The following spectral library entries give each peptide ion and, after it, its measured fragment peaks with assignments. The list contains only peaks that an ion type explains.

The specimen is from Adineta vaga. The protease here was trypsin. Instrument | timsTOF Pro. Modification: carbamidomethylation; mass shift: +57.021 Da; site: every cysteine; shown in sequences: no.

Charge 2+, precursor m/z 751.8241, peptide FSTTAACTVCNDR
404.187 <8> "y3+"
419.199 <9> "b4-H2O+"
462.691 <9> "y7++"
490.227 <12> "b5-H2O+"
508.245 <15> "b5+"
547.197 <8> "y4-NH3+"
561.270 <11> "b6-H2O+"
564.223 <35> "y4+"
625.769 <18> "y11-H2O++"
663.291 <37> "y5+"
742.818 <15> "precursor-H2O++"
764.336 <59> "y6+"
924.371 <100> "y7+"
995.404 <97> "y8+"
1066.442 <62> "y9+"
1167.485 <30> "y10+"
1268.548 <12> "y11+"
Estimated probability: 99%

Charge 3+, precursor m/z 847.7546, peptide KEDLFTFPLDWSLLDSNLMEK
326.173 <9> "int(PLD)"
407.196 <11> "y3+"
475.241 <11> "y8++"
486.259 <9> "b4+"
489.755 <7> "b8++"
520.288 <8> "y4+"
531.780 <12> "y9++"
603.808 <10> "b10++"
633.324 <11> "b5+"
634.327 <12> "y5+"
668.333 <10> "y11++"
712.365 <8> "int(PLDWSL)"
721.358 <25> "y6+"
731.359 <14> "b12-H2O++"
731.858 <15> "b12-NH3++"
734.373 <26> "b6+"
740.364 <15> "b12++"
740.865 <19> "b12++ iso1"
787.898 <15> "b13-H2O++"
796.901 <6> "b13++"
818.373 <7> "y7-H2O+"
830.915 <10> "y14++"
836.383 <100> "y7+"
841.748 <7> "precursor-H2O+++"
881.441 <74> "b7+"
931.461 <7> "y8-H2O+"
932.444 <6> "y8-NH3+"
949.467 <94> "y8+"
1062.549 <23> "y9+"
1091.584 <11> "b9+"
1149.586 <19> "y10+"
1206.601 <15> "b10+"
Estimated probability: 99%